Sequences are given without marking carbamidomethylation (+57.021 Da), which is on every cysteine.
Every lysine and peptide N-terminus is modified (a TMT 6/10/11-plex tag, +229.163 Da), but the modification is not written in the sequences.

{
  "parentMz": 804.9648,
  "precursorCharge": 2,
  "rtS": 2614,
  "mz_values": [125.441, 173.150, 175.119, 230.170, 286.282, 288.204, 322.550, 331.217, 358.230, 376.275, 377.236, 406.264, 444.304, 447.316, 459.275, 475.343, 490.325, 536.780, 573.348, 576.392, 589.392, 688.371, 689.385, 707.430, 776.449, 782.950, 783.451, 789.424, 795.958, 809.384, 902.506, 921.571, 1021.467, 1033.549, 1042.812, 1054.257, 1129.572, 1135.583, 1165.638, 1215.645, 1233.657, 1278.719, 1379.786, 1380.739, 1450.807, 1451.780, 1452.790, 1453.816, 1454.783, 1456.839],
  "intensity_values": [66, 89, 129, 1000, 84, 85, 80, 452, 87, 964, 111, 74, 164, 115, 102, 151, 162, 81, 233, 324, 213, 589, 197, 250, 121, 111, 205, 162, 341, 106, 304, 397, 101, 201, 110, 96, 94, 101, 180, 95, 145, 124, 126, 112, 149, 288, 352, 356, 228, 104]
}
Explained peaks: cleaved tag (230.170), y1 (376.275), b4 (688.371), b1 (331.217), y6 (921.571), prec-H2O^2+ (795.958), y3 (576.392), b6 (902.506), y4 (707.430), b3 (573.348), b7 (1033.549), y8 (1165.638), b2 (444.304), b5 (789.424), y2 (475.343), b9 (1233.657), y9 (1278.719), b9-H2O (1215.645)
Peptide call: TIEDTLMTVK
Assignment confidence: 99%
Theoretical neutral mass: 1607.9210 Da
Intensity explained: 58%
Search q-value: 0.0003

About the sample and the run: The sample was sourced from Mus musculus. Experimental condition: material: brain; tmt mix: wobbler and wild type; fraction: 12. Proteins were proteolysed with trypsin. Acquisition was done on Q Exactive.